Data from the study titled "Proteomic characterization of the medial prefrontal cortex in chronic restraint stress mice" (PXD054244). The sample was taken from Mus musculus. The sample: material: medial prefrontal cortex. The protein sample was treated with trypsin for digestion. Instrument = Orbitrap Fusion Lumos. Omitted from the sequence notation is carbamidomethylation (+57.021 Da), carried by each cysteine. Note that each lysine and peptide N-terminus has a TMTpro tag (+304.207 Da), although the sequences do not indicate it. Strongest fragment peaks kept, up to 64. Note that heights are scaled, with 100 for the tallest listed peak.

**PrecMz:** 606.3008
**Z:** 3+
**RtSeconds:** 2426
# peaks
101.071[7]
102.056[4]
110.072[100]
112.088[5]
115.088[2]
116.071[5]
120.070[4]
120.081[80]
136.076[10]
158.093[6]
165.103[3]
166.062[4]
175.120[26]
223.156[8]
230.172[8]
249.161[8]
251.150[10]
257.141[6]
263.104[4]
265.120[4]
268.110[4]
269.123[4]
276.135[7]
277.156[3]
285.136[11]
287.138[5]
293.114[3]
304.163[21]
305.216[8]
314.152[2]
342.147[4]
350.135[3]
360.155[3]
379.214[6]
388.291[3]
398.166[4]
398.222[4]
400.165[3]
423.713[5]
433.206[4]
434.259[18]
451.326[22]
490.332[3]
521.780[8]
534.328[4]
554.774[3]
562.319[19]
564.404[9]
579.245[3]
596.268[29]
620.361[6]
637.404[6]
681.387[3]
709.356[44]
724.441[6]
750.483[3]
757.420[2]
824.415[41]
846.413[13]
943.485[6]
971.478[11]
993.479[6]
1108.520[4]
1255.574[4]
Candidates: {"EQFDFHLYEER": "almost certain, 99%"}
Elemental formula: C77[13C]7H118N18[15N]2O25; Theoretical neutral mass: 1815.8753 Da; Matched intensity: 81%; Backbone bonds with an ion: 9 of 10; From protein: Multiple C2 and transmembrane domain-containing protein 1 (Mctp1, E9PV86); Residues: 471-481; Organism: Mus musculus
Fragment assignments: {"101.071": "imm. Q", "102.056": "imm. E", "110.072": "imm. H", "112.088": "imm. R-NH3", "120.081": "imm. F", "136.076": "imm. Y", "158.093": "y1-NH3", "175.120": "y1", "223.156": "int(HL-CO)", "249.161": "int(LY-CO)", "251.150": "int(HL)", "257.141": "int(FH-CO)", "263.104": "int(FD)", "265.120": "int(YE-CO)", "276.135": "int(QF)", "277.156": "int(LY)", "285.136": "int(FH)", "287.138": "y2-NH3", "293.114": "int(YE)", "304.163": "y2", "305.216": "cleaved tag", "398.222": "int(FHL)", "400.165": "int(DFH)", "423.713": "y6^2+", "433.206": "y3", "434.259": "b1", "534.328": "a2", "554.774": "b6^2+", "562.319": "b2", "579.245": "y4-NH3", "596.268": "y4", "681.387": "a3", "709.356": "y5", "824.415": "b4", "846.413": "y6", "943.485": "a5", "971.478": "b5", "993.479": "y7", "1255.574": "y9"}